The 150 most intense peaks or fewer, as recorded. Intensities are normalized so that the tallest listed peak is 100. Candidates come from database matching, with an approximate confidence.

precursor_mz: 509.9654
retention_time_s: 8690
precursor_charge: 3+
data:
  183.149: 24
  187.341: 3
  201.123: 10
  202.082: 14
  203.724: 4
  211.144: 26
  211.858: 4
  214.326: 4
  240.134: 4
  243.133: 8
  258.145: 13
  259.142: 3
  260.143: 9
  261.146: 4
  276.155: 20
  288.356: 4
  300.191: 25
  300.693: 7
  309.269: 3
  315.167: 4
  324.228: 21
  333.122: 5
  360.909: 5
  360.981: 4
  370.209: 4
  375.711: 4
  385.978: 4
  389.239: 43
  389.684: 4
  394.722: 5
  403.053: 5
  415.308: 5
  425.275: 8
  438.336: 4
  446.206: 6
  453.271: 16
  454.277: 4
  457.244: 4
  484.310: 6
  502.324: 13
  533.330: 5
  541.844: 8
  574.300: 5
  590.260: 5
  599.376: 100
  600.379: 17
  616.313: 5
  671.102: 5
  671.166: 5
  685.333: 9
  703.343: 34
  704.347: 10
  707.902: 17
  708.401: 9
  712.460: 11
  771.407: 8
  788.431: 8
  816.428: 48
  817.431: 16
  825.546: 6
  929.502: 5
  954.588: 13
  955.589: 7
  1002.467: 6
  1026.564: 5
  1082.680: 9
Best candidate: ISNMKELLPILEK (0.99)
Mods: none | Molecular formula: C69H122N16O20S | Calculated mass: 1526.8742 Da | Precursor error: +0.1 ppm | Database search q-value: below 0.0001 | Protein match: Chaperonin GroEL (groEL, Q8KF02) | Position in protein: 227-239 | Taxon: Chlorobaculum tepidum | Stretches of unproven order: E12-K13
Assignments:
- internal LP-CO, 183.149
- b2, 201.123
- internal SN, 202.082
- internal LP, 211.144
- internal EL, 243.133
- y2-H2O, 258.145
- internal MK, 260.143
- y2, 276.155
- y5(2+), 300.191
- y5(2+) 13C, 300.693
- b3, 315.167
- internal LLP, 324.228
- internal SNM, 333.122
- y3, 389.239
- b4, 446.206
- internal ELLP, 453.271
- internal ELLP 13C, 454.277
- y4-H2O, 484.310
- y4, 502.324
- y9-NH3(2+), 533.330
- y9(2+), 541.844
- b5, 574.300
- y5, 599.376
- y5 13C, 600.379
- b6-H2O, 685.333
- b6, 703.343
- b6 13C, 704.347
- y12(2+), 707.902
- y12(2+) 13C, 708.401
- y6, 712.460
- a7, 788.431
- b7, 816.428
- b7 13C, 817.431
- y7, 825.546
- y8, 954.588
- y8 13C, 955.589
- b9, 1026.564
- y9, 1082.680

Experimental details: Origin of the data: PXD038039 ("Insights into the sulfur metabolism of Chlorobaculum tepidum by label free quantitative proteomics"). Sample from Chlorobaculum tepidum TLS. Digestion: trypsin. Fragmentation: HCD.